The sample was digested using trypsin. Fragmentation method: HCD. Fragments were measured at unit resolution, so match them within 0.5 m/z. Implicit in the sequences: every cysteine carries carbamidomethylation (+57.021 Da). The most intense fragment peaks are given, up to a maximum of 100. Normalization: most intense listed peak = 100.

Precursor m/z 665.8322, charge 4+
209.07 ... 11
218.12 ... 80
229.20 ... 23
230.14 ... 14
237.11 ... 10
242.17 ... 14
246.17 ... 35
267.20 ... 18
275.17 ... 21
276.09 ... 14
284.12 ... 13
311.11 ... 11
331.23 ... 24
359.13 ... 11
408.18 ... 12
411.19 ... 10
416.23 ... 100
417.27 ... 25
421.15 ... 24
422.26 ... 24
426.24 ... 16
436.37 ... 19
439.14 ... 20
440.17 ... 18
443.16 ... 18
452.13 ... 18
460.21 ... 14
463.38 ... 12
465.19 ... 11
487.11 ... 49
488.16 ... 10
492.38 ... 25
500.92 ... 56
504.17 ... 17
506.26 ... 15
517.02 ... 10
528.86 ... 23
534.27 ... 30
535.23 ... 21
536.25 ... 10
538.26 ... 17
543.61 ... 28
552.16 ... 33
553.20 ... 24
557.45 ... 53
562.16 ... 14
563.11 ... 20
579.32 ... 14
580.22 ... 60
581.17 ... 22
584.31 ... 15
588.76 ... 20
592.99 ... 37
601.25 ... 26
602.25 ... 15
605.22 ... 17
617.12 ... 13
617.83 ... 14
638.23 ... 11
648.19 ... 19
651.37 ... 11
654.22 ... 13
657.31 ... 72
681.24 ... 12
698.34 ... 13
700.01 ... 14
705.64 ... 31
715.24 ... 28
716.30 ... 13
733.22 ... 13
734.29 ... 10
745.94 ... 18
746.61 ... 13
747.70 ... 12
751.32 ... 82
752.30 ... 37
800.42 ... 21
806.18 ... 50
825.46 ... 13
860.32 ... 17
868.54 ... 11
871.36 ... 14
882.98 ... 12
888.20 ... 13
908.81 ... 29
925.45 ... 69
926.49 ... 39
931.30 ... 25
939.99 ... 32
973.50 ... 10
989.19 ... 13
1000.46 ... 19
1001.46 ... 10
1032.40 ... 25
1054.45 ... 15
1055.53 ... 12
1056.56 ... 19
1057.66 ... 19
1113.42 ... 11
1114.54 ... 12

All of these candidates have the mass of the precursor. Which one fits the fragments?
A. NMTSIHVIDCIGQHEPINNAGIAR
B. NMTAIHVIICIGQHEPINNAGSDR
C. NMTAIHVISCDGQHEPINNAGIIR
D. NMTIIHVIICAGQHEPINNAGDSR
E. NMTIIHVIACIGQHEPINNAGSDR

Answer: A

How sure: almost certain, 99%
Annotated peaks: 218.12 [a(2)+]; 246.17 [y(2)+]; 359.13 [y(3)+]; 416.23 [y(4)+]; 417.27 [y(4)+ isotope]; 487.11 [y(5)+]; 488.16 [y(5)+ isotope]; 506.26 [b(9)++]; 601.25 [y(6)+]; 705.64 [y(19)+++]; 715.24 [y(7)+]; 716.30 [y(7)+ isotope]; 825.46 [y(15)++]; 868.54 [b(15)++]; 882.98 [y(16)++]; 925.45 [y(9)+]; 926.49 [y(9)+ isotope]; 973.50 [b(17)++]; 989.19 [y(18)++]; 1054.45 [y(10)+]; 1055.53 [y(10)+ isotope]